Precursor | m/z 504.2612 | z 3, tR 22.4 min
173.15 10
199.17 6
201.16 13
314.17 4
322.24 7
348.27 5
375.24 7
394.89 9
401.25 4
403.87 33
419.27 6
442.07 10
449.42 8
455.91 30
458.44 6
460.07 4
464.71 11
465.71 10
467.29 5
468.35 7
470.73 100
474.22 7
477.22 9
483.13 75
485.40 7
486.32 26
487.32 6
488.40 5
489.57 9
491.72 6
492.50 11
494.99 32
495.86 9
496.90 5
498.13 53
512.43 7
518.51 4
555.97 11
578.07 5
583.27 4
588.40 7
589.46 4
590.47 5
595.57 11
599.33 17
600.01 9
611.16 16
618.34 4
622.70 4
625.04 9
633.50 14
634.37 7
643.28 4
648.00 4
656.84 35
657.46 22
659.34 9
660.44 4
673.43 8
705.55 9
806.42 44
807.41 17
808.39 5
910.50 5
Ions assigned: y5 at 643.28, y8 +PGL at 910.50, y8++ at 455.91, y9++ +L at 512.43, y10++ +S at 555.97, y11++ +S at 599.33, y12++ +D at 656.84, y13++ +P at 705.55, y13+++ at 470.73, b2 +TP at 199.17, b3 +D at 314.17, b4 +S at 401.25, b12++ at 633.50, b6-H2O at 583.27, precursor-H2O+++ at 498.13
Call: TPDSSLPGLHM[Oxidation]LAR (confidence 0.99)
Elemental formula: C64H107N19O21S | Calculated mass: 1509.7610 Da | Error: +0.5 ppm | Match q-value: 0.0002 | Organism: Equus caballus | Measured neutral mass: 1509.762 Da | Order not fixed by the main ion series: P7-L9, H10-L12, A13-R14

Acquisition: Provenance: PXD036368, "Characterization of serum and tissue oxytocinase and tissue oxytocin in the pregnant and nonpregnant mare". The sample under study is from Equus caballus. Tissue homogenized in RIPA buffer, SDS-PAGE, gel bands excised, in-gel trypsin digestion; nanoLC on PepMap C18 with a 60 min gradient, Orbitrap Fusion positive mode, DDA with CID ion-trap MS/MS. Proteolysis was carried out with trypsin. Mass spectrometer: Orbitrap Fusion. The fragment scans are low resolution (about ±0.5 m/z).